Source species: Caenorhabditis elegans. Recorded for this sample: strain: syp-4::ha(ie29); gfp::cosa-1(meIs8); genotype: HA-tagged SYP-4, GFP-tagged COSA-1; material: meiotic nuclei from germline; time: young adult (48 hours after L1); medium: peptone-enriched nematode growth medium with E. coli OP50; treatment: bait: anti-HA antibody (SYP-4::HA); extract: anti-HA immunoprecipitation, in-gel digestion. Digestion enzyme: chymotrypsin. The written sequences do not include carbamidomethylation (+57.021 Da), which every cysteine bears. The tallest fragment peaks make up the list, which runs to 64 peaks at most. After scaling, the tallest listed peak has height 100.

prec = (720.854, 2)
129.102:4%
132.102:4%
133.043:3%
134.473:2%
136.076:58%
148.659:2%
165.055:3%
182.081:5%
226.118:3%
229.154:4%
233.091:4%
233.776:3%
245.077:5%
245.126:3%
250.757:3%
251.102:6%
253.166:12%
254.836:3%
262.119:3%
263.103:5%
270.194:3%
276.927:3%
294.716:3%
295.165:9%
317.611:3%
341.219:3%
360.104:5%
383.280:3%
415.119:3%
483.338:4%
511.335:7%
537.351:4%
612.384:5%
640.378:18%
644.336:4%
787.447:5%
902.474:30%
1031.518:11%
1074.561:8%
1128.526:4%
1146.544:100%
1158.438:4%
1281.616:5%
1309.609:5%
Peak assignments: 132.10 = y1 +L | 295.17 = y2 +Y | 270.19 = b2 +IR | 383.28 = b3 +I | 511.34 = b4 +Q | 640.38 = b5 +E | 787.45 = b6 +F | 902.47 = b7 +D | 1031.52 = b8 +E | 1146.54 = b9 +D | 1309.61 = b10 +Y | 253.17 = b2-NH3 | 1128.53 = b9-H2O | 483.34 = a4 | 612.38 = a5 | 1281.62 = a10 | 245.08 = internal DE | 263.10 = internal FD | 360.10 = internal DED | 136.08 = imm(Y)
Putative peptide: IRIQEFDEDYL
Estimated confidence: 0.99
Other possibilities: none in contention
Mods: none
Intensity explained: 78%
Protein match: Eukaryotic translation initiation factor 3 subunit I (eif-3.I, Q965S8)
Organism: Caenorhabditis elegans